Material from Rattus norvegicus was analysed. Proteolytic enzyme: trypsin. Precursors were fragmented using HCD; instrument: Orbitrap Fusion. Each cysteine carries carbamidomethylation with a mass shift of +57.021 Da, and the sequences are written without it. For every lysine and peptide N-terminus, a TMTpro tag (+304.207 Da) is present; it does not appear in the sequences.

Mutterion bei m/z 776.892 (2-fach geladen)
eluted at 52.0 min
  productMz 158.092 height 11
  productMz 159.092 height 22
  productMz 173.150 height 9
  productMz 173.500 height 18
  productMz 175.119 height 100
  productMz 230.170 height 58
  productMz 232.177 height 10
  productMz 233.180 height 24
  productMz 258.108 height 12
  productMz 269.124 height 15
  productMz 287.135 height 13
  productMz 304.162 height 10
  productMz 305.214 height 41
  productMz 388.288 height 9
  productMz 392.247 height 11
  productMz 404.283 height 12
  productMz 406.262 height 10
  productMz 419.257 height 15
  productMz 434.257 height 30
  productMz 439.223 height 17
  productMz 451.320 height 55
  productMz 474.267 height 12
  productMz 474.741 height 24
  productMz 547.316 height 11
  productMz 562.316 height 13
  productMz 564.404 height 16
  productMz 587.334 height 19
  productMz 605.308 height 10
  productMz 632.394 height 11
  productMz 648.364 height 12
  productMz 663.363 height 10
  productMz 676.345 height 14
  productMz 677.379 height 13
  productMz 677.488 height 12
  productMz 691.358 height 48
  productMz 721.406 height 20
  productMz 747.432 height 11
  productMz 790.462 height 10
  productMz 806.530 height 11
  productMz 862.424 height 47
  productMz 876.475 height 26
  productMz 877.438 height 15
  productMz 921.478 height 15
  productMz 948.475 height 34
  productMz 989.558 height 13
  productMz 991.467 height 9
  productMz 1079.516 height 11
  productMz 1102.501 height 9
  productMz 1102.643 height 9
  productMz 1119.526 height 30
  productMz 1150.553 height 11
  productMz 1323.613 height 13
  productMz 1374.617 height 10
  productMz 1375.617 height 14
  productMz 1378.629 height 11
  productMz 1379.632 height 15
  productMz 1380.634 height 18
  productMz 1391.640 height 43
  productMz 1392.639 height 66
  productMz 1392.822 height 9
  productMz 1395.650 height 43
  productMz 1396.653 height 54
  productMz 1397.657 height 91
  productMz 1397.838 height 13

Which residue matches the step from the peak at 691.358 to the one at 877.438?
Difference 186.080, in line with tryptophan (W) (residue mass 186.079).

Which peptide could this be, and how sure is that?
EQEWAMAVER (prob. 0.99)

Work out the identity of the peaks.
y1-NH3 (158.09); imm W (159.09); y1 (175.12); y2-NH3 (287.14); y2 (304.16); tag ion (305.21); a1 (406.26); b1 (434.26); y4 (474.27); b2 (562.32); y5 (605.31); a3 (663.36); y6 (676.35); b3 (691.36); y7 (862.42); b4 (877.44); b5 (948.48); y8 (991.47); b6 (1079.52); y9-NH3 (1102.50); y9 (1119.53); b7 (1150.55)